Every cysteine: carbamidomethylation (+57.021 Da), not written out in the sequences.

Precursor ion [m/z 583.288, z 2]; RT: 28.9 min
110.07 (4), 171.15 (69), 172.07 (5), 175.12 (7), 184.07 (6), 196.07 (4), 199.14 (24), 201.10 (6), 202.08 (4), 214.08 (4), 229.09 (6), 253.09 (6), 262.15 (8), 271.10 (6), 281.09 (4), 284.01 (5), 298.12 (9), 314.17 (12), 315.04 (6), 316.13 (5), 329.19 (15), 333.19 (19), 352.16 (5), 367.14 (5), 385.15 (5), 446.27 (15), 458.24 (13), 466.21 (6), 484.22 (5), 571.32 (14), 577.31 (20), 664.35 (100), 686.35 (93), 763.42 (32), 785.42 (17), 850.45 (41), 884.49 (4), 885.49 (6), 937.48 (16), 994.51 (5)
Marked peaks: 175.12 (y1 +R) | 262.15 (y2 +S) | 333.19 (y3 +A) | 446.27 (y4 +I) | 577.31 (y5 +M) | 664.35 (y6 +S) | 763.42 (y7 +V) | 850.45 (y8 +S) | 937.48 (y9 +S) | 994.51 (y10 +G) | 172.07 (b3 +GGG) | 229.09 (b4 +G) | 316.13 (b5 +S) | 298.12 (b5-H2O) | 385.15 (b6-H2O) | 484.22 (b7-H2O) | 201.10 (a4) | 184.07 (int. GGS-H2O) | 202.08 (int. GGS)
Best match: GGGGSSVSMIASR (confidence 0.99)
Modified residues: none; Elemental formula: C45H80N16O18S; Theoretical neutral mass: 1164.5557 Da; Species: Homo sapiens; Order taken from the database: none

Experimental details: Taxonomy: Homo sapiens. For these spectra the fragmentation method was HCD.